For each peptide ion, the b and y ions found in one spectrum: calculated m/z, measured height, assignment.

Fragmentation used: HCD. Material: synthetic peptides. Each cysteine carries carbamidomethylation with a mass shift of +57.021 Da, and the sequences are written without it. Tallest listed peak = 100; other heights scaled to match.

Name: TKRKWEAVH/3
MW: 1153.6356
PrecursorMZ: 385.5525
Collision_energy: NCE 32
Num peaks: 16
156.077 100 y1
230.150 1 b2
255.145 9 y2
257.677 4 b4²⁺
321.156 2 y5²⁺
326.182 11 y3
350.716 9 b5²⁺
415.238 12 b6²⁺
450.756 24 b7²⁺
455.225 13 y4
463.254 16 y7²⁺
500.290 16 b8²⁺
514.346 7 b4
527.301 17 y8²⁺
641.304 4 y5
829.468 2 b6

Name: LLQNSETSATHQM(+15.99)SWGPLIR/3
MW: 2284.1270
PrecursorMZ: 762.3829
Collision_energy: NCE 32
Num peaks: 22
175.119 54 y1
227.175 53 b2
355.234 17 b3
498.340 21 y4
555.361 72 y5
620.816 54 y10²⁺
671.340 42 y11²⁺
706.859 31 y12²⁺
741.441 37 y6
750.375 58 y13²⁺
800.899 100 y14²⁺
828.473 64 y7
865.420 34 y15²⁺
908.936 55 y16²⁺
965.957 100 y17²⁺
975.508 39 y8
1029.987 22 y18²⁺
1086.529 21 y19²⁺
1103.567 52 y9
1240.625 26 y10
1341.673 21 y11
1499.742 15 y13

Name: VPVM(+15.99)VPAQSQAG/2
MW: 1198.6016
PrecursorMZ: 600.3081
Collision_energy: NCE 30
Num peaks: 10
147.076 18 y2
197.128 6 b2
275.135 8 y3
362.167 10 y4
443.232 35 b4
542.301 100 b5
658.315 9 y7
710.391 100 b7
838.449 77 b8
925.481 16 b9

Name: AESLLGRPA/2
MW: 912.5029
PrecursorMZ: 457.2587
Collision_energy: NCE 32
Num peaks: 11
187.108 16 y2
201.087 43 b2
288.119 23 b3
343.209 3 y3
400.230 80 y4
513.314 97 y5
626.398 28 y6
713.430 100 y7
727.410 3 b7
824.462 3 b8
842.473 2 y8

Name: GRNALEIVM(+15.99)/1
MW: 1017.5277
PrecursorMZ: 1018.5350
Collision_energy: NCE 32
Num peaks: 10
166.053 17 y1
214.130 19 b2
265.122 10 y2
328.173 17 b3
378.206 4 y3
399.210 8 b4
512.294 15 b5
641.337 87 b6
754.421 40 b7
853.489 100 b8

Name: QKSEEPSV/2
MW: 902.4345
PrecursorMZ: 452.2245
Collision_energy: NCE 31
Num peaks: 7
118.086 72 y1
205.118 63 y2
257.161 10 b2
302.171 96 y3
344.193 9 b3
602.278 100 b5
786.363 36 b7